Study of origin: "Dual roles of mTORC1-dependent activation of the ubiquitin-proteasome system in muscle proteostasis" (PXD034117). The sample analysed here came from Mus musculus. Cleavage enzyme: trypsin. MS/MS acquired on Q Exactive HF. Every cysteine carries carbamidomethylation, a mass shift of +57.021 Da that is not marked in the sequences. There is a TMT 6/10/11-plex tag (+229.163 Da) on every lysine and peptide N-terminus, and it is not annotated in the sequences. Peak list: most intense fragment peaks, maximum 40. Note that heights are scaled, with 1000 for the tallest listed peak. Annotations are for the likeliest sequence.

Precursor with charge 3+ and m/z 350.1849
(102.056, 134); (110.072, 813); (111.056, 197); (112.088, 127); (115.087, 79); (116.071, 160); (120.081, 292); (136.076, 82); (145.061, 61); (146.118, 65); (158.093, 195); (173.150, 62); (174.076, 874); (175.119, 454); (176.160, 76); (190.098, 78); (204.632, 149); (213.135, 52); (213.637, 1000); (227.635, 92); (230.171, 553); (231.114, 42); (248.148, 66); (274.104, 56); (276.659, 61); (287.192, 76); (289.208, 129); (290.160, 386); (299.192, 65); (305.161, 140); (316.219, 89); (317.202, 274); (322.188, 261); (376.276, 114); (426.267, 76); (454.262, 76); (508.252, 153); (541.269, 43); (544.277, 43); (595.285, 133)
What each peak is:
y1 175.119
y2 322.188
y4 508.252
y5 595.285
b1 317.202
b2 454.262
b2(2+) 227.635
y1-NH3 158.093
y2-NH3 305.161
a1 289.208
a2 426.267
int SGE 274.104
immonium E 102.056
immonium H 110.072
immonium R-NH3 112.088
immonium F 120.081
cleaved tag 230.171
Best match: SHSGEFR 99%
Formula: C42[13C]4H70N13[15N]O14; Calculated mass: 1047.5300 Da; Share of listed intensity explained: 50%; Backbone bonds with an ion: 5 of 6; From protein: E3 ubiquitin-protein ligase ZNF598 (Znf598, Q80YR4); Neutral mass: 1047.533 Da; Order not shown by the fragments: G4-E5